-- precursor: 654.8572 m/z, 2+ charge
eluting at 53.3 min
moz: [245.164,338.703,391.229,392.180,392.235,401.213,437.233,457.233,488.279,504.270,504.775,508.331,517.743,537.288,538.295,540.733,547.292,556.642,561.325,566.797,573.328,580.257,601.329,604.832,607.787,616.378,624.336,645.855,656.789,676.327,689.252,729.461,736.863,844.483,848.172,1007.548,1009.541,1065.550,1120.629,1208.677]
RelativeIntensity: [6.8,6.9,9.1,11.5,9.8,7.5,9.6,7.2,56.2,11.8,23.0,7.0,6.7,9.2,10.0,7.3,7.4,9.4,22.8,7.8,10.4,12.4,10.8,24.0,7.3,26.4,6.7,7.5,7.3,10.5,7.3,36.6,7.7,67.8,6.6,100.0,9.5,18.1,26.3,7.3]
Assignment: TSIYDIKPFPK 99%
Modified residues: none
Matched intensity: 58%
Cleavages seen: 8 of 10
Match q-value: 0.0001
Ions assigned:
  391.229 y3
  392.180 IYD internal
  488.279 y4
  504.270 y8²⁺
  580.257 b5
  616.378 y5
  645.855 prec-H2O²⁺
  729.461 y6
  844.483 y7
  1007.548 y8
  1065.550 b9
  1120.629 y9

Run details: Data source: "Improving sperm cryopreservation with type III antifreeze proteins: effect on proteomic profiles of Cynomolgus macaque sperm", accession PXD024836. Conditions of this sample: organism: Macaca fascicularis; material: sperm. Peptides were produced with trypsin as the protease. Instrument | timsTOF Pro.